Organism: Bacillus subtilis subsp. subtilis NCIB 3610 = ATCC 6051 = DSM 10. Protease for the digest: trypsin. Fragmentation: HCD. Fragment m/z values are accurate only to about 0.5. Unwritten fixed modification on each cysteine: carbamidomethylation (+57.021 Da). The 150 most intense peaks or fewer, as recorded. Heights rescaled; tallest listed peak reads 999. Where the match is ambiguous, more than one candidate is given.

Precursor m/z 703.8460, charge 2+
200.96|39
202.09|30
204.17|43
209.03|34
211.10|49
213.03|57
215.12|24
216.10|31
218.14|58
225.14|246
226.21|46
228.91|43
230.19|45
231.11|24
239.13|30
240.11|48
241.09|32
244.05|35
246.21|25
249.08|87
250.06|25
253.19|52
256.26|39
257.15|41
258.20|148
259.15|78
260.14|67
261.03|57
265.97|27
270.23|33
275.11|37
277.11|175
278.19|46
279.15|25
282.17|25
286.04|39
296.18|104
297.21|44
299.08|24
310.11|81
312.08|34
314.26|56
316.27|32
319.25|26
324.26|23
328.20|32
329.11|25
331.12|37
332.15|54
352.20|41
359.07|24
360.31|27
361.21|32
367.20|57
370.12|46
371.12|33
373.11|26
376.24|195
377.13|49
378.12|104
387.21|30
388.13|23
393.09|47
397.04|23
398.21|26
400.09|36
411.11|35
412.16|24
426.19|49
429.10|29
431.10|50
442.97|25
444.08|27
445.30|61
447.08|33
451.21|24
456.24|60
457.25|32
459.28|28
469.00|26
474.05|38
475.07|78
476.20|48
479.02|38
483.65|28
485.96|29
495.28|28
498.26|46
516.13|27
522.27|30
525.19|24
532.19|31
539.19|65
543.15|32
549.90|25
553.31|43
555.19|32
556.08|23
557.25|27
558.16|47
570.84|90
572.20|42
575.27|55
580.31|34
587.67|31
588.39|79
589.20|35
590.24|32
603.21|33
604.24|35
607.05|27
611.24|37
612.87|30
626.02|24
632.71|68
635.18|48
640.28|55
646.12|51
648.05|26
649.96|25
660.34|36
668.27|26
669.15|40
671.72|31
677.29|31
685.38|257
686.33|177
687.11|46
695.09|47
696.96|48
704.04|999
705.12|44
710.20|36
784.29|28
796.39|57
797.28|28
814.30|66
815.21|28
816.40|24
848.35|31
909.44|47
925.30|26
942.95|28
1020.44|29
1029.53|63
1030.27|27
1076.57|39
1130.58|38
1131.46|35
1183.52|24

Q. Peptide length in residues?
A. Its length is 12 residues.

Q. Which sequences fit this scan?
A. M[Oxidation]ETSQEPLVTQK (confidence 0.99)

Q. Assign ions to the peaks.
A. a2 at 249.08 | y2-H2O at 257.15 | y2 at 275.11 | b2 at 277.11 | y3 at 376.24 | y3 iso1 at 377.13 | b3 at 378.12 | y4 at 475.07 | y5 at 588.39 | y5 iso1 at 589.20 | y6 at 685.38 | y9 at 1029.53 | y10 at 1130.58

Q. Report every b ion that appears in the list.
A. b2 and b3.

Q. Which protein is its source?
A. Probable multidrug resistance protein YoeA (yoeA, O34474), residues 1 to 12.

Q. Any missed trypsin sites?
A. Zero missed sites.